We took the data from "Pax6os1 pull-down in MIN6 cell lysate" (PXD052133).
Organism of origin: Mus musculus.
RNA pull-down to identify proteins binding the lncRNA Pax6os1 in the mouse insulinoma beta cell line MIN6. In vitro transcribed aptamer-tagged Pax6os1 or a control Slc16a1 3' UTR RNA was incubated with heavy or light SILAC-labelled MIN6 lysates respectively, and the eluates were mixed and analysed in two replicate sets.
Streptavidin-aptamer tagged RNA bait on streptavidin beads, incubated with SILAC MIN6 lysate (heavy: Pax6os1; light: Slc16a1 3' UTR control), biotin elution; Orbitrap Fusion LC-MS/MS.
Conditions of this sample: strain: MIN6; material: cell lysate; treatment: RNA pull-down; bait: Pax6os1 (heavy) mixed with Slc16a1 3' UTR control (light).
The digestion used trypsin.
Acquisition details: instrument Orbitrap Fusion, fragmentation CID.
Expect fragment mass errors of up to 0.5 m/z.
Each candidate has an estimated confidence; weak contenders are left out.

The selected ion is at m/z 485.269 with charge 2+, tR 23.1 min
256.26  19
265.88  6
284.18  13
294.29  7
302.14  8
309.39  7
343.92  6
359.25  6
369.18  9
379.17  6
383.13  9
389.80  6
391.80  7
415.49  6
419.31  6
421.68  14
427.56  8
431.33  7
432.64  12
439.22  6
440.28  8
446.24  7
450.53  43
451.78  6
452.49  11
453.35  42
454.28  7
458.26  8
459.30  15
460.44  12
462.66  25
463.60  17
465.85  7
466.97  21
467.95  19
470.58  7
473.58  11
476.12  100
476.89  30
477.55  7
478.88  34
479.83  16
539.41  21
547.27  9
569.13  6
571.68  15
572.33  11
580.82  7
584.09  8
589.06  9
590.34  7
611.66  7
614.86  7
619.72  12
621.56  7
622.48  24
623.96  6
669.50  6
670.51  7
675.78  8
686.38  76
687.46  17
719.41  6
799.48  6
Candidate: M[Oxidation]K[Label:13C(6)15N(2)]AFSPVR[Label:13C(6)15N(4)]
Assignment confidence: 0.65
Observed mass: 968.523 Da
Peak identities:
256.26 a2
284.18 b2 or y2
476.12 prec-H2O^2+
572.33 b5-NH3
686.38 y6
687.46 y6 M+1